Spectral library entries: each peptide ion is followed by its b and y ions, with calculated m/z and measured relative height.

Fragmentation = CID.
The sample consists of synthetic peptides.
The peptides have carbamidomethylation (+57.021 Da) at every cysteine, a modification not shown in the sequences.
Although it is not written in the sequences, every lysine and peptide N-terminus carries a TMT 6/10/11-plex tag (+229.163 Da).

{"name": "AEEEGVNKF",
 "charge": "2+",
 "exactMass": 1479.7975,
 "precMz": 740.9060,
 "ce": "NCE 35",
 "peaks": [[301.21, 16, "b1"], [430.25, 28, "b2"], [461.76, 2, "y6^2"], [523.34, 23, "y2"], [526.28, 1, "y7^2"], [559.29, 31, "b3"], [637.39, 37, "y3"], [658.37, 100, "b8^2"], [688.34, 47, "b4"], [736.46, 2, "y4"], [745.36, 8, "b5"], [793.48, 46, "y5"], [844.42, 27, "b6"], [922.52, 33, "y6"], [958.47, 14, "b7"], [1051.56, 24, "y7"], [1180.60, 15, "y8"]]}

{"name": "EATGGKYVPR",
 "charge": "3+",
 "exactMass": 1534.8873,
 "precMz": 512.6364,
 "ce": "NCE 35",
 "peaks": [[175.12, 6, "y1"], [272.17, 9, "y2"], [359.21, 11, "b1"], [371.24, 2, "y3"], [430.25, 5, "b2"], [446.28, 2, "y5^2"], [474.80, 2, "y6^2"], [501.80, 38, "b6^2"], [531.30, 3, "b3"], [534.30, 3, "y4"], [553.83, 7, "y8^2"], [583.33, 48, "b7^2"], [588.32, 2, "b4"], [589.35, 43, "y9^2"], [632.87, 100, "b8^2"], [645.34, 5, "b5"], [681.40, 22, "b9^2"], [1005.60, 1, "y7"], [1106.65, 1, "y8"]]}

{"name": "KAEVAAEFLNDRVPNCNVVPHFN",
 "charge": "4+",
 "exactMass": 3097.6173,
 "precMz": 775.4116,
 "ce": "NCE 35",
 "peaks": [[280.13, 2, "y2"], [394.26, 4, "b3^2"], [417.19, 2, "y3"], [443.79, 3, "b4^2"], [479.31, 5, "b5^2"], [514.24, 19, "y4"], [514.83, 5, "b6^2"], [579.35, 11, "b7^2"], [587.43, 1, "b1"], [601.68, 6, "b12^3"], [613.31, 2, "y5"], [634.70, 8, "b13^3"], [647.98, 2, "y16^3"], [652.88, 10, "b8^2"], [658.47, 3, "b2"], [667.05, 2, "b14^3"], [709.43, 9, "b9^2"], [714.68, 3, "y18^3"], [726.86, 5, "y12^2"], [738.36, 3, "y19^3"], [758.41, 11, "b16^3"], [766.45, 6, "b10^2"], [787.51, 6, "b3"], [796.42, 61, "b17^3"], [814.39, 4, "y21^3"], [823.96, 14, "b11^2"], [826.42, 1, "y7"], [829.45, 100, "b18^3"], [862.47, 41, "b19^3"], [902.01, 7, "b12^2"], [940.51, 5, "b21^3"], [951.55, 39, "b13^2"], [957.61, 2, "b5"], [971.47, 2, "y16^2"], [1000.07, 2, "b14^2"], [1035.99, 1, "y17^2"], [1057.09, 3, "b15^2"], [1071.51, 1, "y18^2"], [1137.11, 2, "b16^2"], [1156.57, 1, "y20^2"], [1157.69, 1, "b7"], [1194.13, 8, "b17^2"], [1197.55, 1, "y10"], [1243.66, 5, "b18^2"], [1293.20, 3, "b19^2"]]}

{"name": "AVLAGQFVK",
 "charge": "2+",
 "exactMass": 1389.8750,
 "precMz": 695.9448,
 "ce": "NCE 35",
 "peaks": [[301.21, 56, "b1"], [375.74, 4, "y4^2"], [376.28, 62, "y1"], [400.28, 81, "b2"], [475.34, 35, "y2"], [513.36, 86, "b3"], [584.40, 69, "b4"], [622.41, 46, "y3"], [641.42, 21, "b5"], [750.47, 16, "y4"], [769.48, 40, "b6"], [807.49, 100, "y5"], [878.53, 89, "y6"], [916.55, 37, "b7"], [991.61, 72, "y7"], [1015.61, 36, "b8"], [1090.68, 35, "y8"]]}

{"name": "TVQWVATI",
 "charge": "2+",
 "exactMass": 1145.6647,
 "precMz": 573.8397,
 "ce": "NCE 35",
 "peaks": [[233.15, 59, "y2"], [304.19, 26, "y3"], [403.26, 11, "y4"], [430.29, 4, "b2"], [558.34, 15, "b3"], [589.33, 4, "y5"], [744.42, 26, "b4"], [843.49, 85, "b5"], [914.53, 100, "b6"], [1015.58, 4, "b7"]]}

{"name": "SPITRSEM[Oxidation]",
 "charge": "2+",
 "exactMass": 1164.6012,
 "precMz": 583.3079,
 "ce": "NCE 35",
 "peaks": [[317.20, 19, "b1"], [392.75, 9, "b5^2"], [414.26, 6, "b2"], [436.26, 12, "b6^2"], [500.78, 100, "b7^2"], [527.34, 9, "b3"], [538.23, 9, "y4"], [628.39, 3, "b4"], [849.41, 25, "y7"], [1000.56, 9, "b7"]]}